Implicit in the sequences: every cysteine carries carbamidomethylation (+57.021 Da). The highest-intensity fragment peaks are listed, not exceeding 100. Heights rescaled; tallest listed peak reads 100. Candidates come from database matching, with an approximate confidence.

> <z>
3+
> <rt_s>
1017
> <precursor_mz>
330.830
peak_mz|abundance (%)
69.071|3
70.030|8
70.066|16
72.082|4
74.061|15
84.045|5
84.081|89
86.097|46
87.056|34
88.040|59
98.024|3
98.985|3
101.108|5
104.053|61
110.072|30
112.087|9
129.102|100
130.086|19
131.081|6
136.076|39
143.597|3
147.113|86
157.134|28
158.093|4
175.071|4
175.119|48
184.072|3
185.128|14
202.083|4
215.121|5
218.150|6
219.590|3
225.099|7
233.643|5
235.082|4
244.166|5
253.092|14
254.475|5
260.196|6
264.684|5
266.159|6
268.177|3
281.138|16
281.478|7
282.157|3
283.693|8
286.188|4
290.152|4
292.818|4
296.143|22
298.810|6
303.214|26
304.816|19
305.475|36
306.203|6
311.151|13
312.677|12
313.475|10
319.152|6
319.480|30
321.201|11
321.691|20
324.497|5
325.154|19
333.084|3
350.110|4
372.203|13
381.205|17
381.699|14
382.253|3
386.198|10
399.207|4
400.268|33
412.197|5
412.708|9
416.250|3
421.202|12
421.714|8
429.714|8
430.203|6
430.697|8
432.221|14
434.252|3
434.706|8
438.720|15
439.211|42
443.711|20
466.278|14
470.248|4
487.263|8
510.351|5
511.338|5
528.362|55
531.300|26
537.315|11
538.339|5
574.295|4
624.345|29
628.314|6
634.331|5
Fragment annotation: [(175.119, "y1"), (303.214, "y2"), (466.278, "y3"), (233.643, "y3++"), (537.315, "y4"), (624.345, "y5"), (312.677, "y5++"), (381.205, "y6++"), (254.475, "y6+++"), (438.720, "y7++"), (292.818, "y7+++"), (184.072, "b3++"), (158.093, "y1-NH3"), (286.188, "y2-NH3"), (143.597, "y2-NH3++"), (372.203, "y6-H2O++"), (429.714, "y7-H2O++"), (430.203, "y7-NH3++"), (350.110, "b3-NH3"), (87.056, "a1"), (202.083, "a2"), (325.154, "parent-NH3+++"), (84.081, "immonium K-NH3"), (88.040, "immonium D"), (101.108, "immonium K"), (110.072, "immonium H"), (112.087, "immonium R-NH3"), (136.076, "immonium Y")]
Leading candidate: NDHSAYKR
ID confidence: 0.99
Mods: none | Elemental formula: C41H63N15O14 | Calculated mass: 989.4679 Da | Explained intensity: 33% | Cleavages seen: 7 of 7 | Order not fixed by the main ion series: none

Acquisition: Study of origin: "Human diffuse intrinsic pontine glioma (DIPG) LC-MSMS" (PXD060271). The sample material stems from Homo sapiens. The protease here was trypsin. Instrument = Q Exactive HF; fragmentation = HCD.